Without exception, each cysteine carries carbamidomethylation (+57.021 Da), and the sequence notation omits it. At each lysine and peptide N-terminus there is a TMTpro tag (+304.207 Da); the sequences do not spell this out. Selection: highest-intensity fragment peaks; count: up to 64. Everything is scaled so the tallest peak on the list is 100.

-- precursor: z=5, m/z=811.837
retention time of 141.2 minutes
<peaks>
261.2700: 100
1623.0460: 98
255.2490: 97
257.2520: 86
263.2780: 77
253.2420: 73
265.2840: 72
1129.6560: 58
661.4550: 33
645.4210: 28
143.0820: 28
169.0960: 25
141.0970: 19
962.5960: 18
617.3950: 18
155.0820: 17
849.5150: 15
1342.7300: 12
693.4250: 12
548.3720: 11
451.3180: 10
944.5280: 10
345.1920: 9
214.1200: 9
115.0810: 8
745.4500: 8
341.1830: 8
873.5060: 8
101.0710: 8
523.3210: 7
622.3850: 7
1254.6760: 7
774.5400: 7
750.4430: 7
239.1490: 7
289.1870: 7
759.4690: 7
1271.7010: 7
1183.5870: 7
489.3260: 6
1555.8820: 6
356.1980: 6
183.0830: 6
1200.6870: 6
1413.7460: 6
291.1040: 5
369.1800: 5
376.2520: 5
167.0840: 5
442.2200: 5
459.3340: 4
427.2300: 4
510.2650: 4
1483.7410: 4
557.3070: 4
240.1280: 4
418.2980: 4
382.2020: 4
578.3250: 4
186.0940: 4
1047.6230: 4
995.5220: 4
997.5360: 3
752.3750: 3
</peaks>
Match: LAQQQANAAAAAAAAAAATATTTAATTPAAAAQQNPPK (0.90)
Modified residues: only the fixed ones
Intensity explained: 12%
Bond coverage: 12 of 37
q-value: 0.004
Species: Cricetulus griseus
Precursor neutral mass: 4054.149 Da
Order not fixed by the main ion series: A6-A9, A12-Q34
Explained peaks: 451.3180: y1, 548.3720: y2, 645.4210: y3, 759.4690: y4, 418.2980: b1, 489.3260: b2, 617.3950: b3, 745.4500: b4, 873.5060: b5, 1200.6870: b9, 1271.7010: b10, 1342.7300: b11, 1254.6760: b10-NH3, 101.0710: Imm-Q
Apparently also in the isolation window: AFVAGVLPLK (2+, m/z 812.03): 523.3210: b2, 622.3850: b3, 661.4550: y3, 693.4250: b4, 750.4430: b5, 774.5400: y4, 849.5150: b6, 962.5960: b7

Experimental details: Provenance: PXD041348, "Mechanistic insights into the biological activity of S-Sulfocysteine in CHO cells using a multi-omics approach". Species sampled: Cricetulus griseus. Proteolysis was carried out with trypsin. Data acquired on timsTOF Pro.